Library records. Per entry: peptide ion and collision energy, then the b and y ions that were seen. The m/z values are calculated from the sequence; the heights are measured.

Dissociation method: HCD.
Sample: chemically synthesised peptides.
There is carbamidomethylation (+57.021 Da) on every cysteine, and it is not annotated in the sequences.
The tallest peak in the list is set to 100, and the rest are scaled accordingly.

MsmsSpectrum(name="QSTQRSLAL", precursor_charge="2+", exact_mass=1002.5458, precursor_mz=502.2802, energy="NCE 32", ms2=[(132.102, 92, "y1"), (203.139, 66, "y2"), (216.098, 17, "b2"), (317.146, 6, "b3"), (344.672, 7, "b6²⁺"), (394.735, 3, "y7²⁺"), (401.214, 4, "b7²⁺"), (436.733, 47, "b8²⁺"), (559.356, 27, "y5"), (601.305, 4, "b5"), (687.415, 34, "y6"), (788.462, 100, "y7"), (801.421, 28, "b7"), (872.458, 20, "b8"), (875.495, 65, "y8")])

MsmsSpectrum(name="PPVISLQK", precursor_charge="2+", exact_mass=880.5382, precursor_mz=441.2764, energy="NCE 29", ms2=[(147.113, 33, "y1"), (195.113, 6, "b2"), (275.171, 6, "y2"), (294.181, 12, "b3"), (388.255, 2, "y3"), (392.750, 100, "y7²⁺"), (407.265, 13, "b4"), (475.287, 15, "y4"), (494.297, 15, "b5"), (588.372, 36, "y5"), (607.381, 20, "b6"), (687.440, 22, "y6"), (735.440, 13, "b7"), (784.493, 84, "y7")])

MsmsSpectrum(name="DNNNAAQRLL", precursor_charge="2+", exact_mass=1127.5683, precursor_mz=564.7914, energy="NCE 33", ms2=[(132.102, 7, "y1"), (230.077, 35, "b2"), (245.186, 7, "y2"), (344.120, 9, "b3"), (401.287, 35, "y3"), (458.163, 8, "b4"), (529.200, 15, "b5"), (529.346, 53, "y4"), (600.383, 100, "y5"), (671.420, 62, "y6"), (785.463, 34, "y7"), (884.397, 6, "b8"), (899.506, 22, "y8"), (997.481, 1, "b9")])

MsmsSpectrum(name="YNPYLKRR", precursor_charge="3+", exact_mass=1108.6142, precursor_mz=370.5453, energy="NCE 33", ms2=[(175.119, 79, "y1"), (278.114, 4, "b2"), (286.703, 6, "y4²⁺"), (368.235, 16, "y5²⁺"), (416.761, 100, "y6²⁺"), (473.783, 17, "y7²⁺"), (572.399, 7, "y4"), (735.462, 6, "y5")])

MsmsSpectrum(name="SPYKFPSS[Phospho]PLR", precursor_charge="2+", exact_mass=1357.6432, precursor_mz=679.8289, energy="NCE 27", ms2=[(175.119, 20, "y1"), (185.092, 18, "b2"), (348.155, 31, "b3"), (385.256, 58, "y3"), (476.250, 43, "b4"), (506.255, 13, "y8²⁺"), (552.254, 5, "y4"), (587.786, 30, "y9²⁺"), (623.319, 82, "b5"), (636.313, 21, "y10²⁺"), (736.339, 100, "y6"), (883.407, 76, "y7"), (974.402, 2, "b8"), (1011.502, 21, "y8"), (1174.566, 15, "y9"), (1184.539, 7, "b10")])

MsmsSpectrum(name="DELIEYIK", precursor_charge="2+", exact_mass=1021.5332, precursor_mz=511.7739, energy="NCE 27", ms2=[(147.113, 12, "y1"), (245.077, 100, "b2"), (260.197, 9, "y2"), (358.161, 23, "b3"), (389.739, 6, "y6²⁺"), (423.260, 14, "y3"), (471.245, 3, "b4"), (552.303, 46, "y4"), (600.288, 1, "b5"), (665.387, 82, "y5"), (763.351, 1, "b6"), (778.471, 99, "y6"), (907.513, 1, "y7")])